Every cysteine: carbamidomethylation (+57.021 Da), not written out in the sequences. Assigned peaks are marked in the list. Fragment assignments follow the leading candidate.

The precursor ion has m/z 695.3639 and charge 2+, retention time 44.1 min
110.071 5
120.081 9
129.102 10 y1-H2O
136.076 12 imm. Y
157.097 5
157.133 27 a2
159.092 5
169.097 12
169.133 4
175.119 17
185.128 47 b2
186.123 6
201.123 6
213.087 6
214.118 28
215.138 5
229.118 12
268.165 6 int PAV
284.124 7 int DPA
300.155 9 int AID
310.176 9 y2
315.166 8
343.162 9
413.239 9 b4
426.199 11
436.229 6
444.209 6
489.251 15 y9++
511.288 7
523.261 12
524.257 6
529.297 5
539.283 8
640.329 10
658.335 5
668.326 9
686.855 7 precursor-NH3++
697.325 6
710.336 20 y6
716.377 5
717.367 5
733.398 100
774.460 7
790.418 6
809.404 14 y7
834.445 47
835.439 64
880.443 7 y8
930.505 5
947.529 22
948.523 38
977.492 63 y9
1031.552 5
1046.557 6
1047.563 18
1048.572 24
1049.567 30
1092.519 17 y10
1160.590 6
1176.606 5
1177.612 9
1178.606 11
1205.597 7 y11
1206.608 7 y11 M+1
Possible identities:
1. IAIDPAVGLN[Deamidated]DYK, fairly high
Mods: deamidation on N10 | Calculated monoisotopic mass: 1388.7187 Da | Precursor error: -4.0 ppm | Intensity explained: 31% | Bond coverage: 7 of 12 | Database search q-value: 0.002 | From protein: Succinate--CoA ligase [ADP-forming] subunit beta (sucC, A0A1P8JJ18) | Protein positions: 140-152 | Protein's organism: Prevotella intermedia | Measured neutral mass: 1388.713 Da | Order not fixed by the main ion series: I1-A2, G8-D11, Y12-K13

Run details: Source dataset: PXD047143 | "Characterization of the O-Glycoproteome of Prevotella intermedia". This sample is of Prevotella intermedia ATCC 25611 = DSM 20706 origin. The sample: strain: ATCC 25611. Digestion was done with trypsin. Instrument of acquisition: Orbitrap Fusion Lumos.